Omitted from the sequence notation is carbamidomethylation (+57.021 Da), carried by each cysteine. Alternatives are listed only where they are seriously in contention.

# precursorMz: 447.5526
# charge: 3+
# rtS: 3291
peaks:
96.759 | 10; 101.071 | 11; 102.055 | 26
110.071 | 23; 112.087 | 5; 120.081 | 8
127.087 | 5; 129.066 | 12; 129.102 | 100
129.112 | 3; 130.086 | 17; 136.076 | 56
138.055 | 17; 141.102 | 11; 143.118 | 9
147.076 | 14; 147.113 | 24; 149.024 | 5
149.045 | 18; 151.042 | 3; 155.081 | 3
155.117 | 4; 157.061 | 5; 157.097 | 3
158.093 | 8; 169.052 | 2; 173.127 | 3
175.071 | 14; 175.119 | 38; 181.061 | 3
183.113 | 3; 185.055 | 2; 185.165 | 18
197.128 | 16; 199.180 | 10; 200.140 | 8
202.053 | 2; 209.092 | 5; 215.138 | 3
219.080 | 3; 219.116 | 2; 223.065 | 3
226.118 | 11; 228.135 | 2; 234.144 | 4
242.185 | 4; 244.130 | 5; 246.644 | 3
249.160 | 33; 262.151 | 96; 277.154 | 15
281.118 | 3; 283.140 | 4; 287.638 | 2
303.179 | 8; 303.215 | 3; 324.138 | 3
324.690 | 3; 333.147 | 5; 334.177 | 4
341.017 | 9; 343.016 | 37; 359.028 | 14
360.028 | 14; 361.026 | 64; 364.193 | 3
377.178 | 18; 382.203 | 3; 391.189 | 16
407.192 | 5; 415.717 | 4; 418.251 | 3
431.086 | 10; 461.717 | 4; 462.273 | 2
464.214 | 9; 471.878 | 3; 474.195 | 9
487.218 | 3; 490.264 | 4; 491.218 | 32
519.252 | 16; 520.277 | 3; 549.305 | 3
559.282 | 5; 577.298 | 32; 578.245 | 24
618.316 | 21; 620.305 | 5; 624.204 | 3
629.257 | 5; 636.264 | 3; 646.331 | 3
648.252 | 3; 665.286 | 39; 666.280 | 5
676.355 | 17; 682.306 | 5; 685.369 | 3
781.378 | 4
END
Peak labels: 175.119 = y1; 262.151 = y2; 377.178 = y3; 491.218 = y4; 578.245 = y5; 665.286 = y6; 333.147 = y6++; 244.130 = b2; 407.192 = b3; 520.277 = b4; 577.298 = b5; 382.203 = b7++; 158.093 = y1-NH3; 474.195 = y4-NH3; 281.118 = y5-NH3++; 648.252 = y6-NH3; 324.138 = y6-H2O++; 226.118 = b2-H2O; 559.282 = b5-H2O; 549.305 = a5; 334.177 = int. YIG; 462.273 = int. KYIG; 112.087 = immonium R-NH3; 129.112 = immonium R; 136.076 = immonium Y
Proposed sequence: DKYIGVSSNDSR
Certainty: 99%
Modifications: none | Molecular formula: C55H89N17O22 | Measured neutral mass: 1339.636 Da | Order taken from the database: D1-K2

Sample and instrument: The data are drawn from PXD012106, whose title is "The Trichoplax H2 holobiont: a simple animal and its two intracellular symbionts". The biological source of the sample is Trichoplax sp. H2. Conditions of this sample: material: whole animals. The protein sample was treated with trypsin for digestion. The instrument in this experiment was Q Exactive; ions were fragmented by HCD.